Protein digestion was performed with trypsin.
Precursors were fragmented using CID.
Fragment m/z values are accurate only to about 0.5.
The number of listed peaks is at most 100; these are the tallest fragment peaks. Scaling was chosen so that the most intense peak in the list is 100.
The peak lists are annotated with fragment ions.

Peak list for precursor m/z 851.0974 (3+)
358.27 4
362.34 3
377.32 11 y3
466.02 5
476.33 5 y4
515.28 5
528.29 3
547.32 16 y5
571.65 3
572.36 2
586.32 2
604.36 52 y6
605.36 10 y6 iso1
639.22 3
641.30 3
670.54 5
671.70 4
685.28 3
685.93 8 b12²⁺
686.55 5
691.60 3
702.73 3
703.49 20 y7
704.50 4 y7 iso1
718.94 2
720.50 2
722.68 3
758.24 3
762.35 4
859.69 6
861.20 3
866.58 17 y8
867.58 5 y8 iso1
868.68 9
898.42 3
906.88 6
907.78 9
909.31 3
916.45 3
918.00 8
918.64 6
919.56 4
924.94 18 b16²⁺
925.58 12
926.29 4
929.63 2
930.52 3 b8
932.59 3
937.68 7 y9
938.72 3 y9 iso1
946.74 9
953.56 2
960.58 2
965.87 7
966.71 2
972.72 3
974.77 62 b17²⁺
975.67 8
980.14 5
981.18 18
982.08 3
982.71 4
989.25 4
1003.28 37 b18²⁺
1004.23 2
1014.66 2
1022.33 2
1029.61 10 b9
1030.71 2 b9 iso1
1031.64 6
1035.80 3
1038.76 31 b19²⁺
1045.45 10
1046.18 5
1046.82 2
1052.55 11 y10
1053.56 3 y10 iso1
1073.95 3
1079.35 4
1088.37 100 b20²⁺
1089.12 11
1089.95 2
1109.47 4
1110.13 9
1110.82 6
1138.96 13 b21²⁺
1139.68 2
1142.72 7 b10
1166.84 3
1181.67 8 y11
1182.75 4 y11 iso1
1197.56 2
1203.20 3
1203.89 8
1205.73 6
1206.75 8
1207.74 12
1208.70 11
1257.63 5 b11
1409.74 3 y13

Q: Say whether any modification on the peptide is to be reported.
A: None to report.

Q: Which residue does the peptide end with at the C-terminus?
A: It is lysine (K).

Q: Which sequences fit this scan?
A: KMEPMEIAVIDIEDAYVGAVTEK, probability 0.90; else KMEPMEIAVIDIEDSFVGAVTEK, probability 0.05

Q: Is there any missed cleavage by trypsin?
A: 1: after K1.

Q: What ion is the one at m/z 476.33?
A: Assignment for m/z 476.33: y4, i.e. the last 4 residues (VTEK), charge 1+.